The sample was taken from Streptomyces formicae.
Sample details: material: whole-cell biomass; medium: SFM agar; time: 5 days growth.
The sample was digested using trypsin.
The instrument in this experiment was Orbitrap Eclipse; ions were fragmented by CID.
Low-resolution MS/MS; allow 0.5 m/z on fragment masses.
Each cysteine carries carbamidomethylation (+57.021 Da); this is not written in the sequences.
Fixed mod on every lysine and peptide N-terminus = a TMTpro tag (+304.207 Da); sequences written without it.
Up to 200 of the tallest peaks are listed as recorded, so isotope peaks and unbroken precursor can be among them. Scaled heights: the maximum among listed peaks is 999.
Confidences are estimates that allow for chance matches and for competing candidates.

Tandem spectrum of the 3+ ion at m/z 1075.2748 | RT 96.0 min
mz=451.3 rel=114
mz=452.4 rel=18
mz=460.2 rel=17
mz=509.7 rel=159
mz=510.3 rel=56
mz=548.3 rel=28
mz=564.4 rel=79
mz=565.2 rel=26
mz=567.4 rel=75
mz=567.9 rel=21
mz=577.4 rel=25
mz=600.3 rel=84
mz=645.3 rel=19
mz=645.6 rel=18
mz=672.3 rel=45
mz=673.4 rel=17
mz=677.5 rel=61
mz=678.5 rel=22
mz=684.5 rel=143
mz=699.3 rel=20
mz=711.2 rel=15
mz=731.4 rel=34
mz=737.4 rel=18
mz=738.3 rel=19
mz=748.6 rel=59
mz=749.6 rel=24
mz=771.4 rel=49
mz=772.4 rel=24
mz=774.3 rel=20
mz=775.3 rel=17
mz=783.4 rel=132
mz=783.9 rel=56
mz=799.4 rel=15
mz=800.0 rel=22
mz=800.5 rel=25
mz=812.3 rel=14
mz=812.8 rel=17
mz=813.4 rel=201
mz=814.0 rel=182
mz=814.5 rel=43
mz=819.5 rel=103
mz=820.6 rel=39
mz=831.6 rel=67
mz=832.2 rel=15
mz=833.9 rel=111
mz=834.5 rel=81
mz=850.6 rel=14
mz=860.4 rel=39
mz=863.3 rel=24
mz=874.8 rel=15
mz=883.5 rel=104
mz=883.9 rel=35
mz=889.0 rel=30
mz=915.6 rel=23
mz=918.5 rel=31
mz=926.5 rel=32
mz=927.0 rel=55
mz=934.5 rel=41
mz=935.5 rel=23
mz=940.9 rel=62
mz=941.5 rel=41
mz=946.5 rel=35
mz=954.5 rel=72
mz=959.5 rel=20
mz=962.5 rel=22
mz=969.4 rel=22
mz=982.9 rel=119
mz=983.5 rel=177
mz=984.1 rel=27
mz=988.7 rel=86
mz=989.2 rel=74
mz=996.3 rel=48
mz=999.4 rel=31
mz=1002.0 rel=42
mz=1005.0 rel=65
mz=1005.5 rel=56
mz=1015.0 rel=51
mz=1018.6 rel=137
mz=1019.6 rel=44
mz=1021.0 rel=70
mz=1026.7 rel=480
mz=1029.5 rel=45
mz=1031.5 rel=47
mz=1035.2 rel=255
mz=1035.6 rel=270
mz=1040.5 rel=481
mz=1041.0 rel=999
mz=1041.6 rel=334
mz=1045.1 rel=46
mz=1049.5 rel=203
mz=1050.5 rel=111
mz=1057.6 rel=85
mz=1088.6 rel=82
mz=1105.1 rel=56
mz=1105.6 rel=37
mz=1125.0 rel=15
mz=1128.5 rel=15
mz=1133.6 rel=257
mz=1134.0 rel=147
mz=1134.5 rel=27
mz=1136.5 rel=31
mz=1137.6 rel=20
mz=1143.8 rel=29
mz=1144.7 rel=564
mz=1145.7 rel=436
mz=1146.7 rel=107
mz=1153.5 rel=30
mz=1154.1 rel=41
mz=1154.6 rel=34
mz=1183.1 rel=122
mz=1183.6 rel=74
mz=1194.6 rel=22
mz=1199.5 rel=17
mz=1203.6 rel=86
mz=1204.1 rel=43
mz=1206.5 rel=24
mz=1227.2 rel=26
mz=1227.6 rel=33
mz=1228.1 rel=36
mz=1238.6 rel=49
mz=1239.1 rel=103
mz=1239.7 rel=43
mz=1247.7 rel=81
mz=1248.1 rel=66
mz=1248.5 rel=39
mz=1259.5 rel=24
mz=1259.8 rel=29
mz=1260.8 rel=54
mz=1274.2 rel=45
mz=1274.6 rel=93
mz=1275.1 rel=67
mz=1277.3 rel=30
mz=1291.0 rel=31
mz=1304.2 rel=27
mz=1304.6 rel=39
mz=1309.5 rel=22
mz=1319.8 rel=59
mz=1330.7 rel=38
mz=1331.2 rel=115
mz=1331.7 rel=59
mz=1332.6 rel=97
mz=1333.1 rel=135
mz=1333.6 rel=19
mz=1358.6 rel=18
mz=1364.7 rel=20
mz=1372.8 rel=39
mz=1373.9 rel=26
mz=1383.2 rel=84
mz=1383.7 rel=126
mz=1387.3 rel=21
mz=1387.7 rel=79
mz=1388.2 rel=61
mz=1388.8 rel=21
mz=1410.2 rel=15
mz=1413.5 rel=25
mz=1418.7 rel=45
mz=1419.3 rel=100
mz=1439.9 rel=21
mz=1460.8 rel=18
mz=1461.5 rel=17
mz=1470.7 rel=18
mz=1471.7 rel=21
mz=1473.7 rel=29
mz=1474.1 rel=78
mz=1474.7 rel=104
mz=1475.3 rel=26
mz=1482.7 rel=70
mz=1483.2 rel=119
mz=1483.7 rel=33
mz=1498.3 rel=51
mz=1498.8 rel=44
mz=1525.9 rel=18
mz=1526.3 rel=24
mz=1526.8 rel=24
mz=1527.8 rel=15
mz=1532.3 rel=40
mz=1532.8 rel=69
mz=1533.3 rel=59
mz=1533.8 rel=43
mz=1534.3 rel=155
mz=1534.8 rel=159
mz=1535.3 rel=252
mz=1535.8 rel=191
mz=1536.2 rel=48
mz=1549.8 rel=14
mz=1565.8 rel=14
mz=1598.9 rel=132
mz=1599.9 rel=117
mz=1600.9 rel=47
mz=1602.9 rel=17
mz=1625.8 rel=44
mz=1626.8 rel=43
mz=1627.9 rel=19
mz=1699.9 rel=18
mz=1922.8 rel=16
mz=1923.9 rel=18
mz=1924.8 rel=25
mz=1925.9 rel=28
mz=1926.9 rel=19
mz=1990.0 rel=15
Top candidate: GFYVYDSGKPELDPEVAALLK (99%)
Modified residues: only the fixed ones; Calculated mass: 3222.7998 Da; Precursor error: +0.9 ppm; Bond coverage: 14 of 20; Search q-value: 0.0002; Measured neutral mass: 3222.803 Da
Identified fragments: 451.3 [y1] | 452.4 [y1 isotope] | 564.4 [y2] | 565.2 [y2 isotope] | 672.3 [b3] | 673.4 [b3 isotope] | 677.5 [y3] | 678.5 [y3 isotope] | 748.6 [y4] | 749.6 [y4 isotope] | 771.4 [b4] | 772.4 [b4 isotope] | 813.4 [b9++] | 819.5 [y5] | 820.6 [y5 isotope] | 934.5 [b5] | 935.5 [b5 isotope] | 983.5 [b12++] | 1041.0 [b13++] | 1049.5 [b6] | 1050.5 [b6 isotope] | 1088.6 [y15++] | 1136.5 [b7] | 1137.6 [b7 isotope] | 1144.7 [y8] | 1203.6 [b16++] | 1239.1 [b17++] | 1259.8 [y9] | 1274.6 [b18++] | 1331.2 [b19++] | 1372.8 [y10] | 1373.9 [y10 isotope] | 1598.9 [y12] | 1599.9 [y12 isotope] | 1625.8 [b9] | 1626.8 [b9 isotope]